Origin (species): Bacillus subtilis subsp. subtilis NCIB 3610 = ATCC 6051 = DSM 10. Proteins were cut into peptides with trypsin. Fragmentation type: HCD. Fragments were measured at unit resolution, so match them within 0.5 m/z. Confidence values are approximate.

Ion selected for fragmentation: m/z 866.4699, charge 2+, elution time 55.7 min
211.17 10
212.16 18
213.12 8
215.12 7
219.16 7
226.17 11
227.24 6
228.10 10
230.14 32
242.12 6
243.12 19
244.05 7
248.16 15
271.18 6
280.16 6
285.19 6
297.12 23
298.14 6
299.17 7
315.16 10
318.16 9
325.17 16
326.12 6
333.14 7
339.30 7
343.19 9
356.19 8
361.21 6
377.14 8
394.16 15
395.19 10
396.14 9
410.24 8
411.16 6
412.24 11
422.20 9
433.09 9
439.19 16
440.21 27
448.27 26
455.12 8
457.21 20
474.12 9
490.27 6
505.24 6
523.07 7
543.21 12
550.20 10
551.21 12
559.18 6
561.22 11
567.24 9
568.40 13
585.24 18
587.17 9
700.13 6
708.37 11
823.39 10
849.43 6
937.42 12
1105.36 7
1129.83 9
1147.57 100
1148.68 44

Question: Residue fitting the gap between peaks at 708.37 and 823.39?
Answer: Spacing 115.02 -> aspartate (D), residue mass 115.03.

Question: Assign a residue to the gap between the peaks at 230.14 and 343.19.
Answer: Measured gap 113.05 versus residue mass 113.08: a match to leucine or isoleucine (L/I).

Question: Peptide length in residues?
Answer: Residues: 16.

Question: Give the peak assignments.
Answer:
m/z 248.16: y(2) +TK
m/z 361.21: y(3) +L
m/z 448.27: y(4) +S
m/z 561.22: y(5) +L
m/z 708.37: y(6) +F
m/z 823.39: y(7) +D
m/z 937.42: y(8) +N
m/z 1147.57: y(10) +PI
m/z 230.14: b(3) +AGT
m/z 343.19: b(4) +L
m/z 457.21: b(5) +N
m/z 585.24: b(6) +Q
m/z 325.17: b(4)-H2O
m/z 439.19: b(5)-H2O
m/z 440.21: b(5)-NH3
m/z 567.24: b(6)-H2O
m/z 315.16: a(4)
m/z 1148.68: y(10) iso1

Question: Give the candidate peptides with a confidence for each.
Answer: AGTLNQPINDFLSLTK (secure)

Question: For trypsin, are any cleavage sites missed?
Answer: The peptide contains none.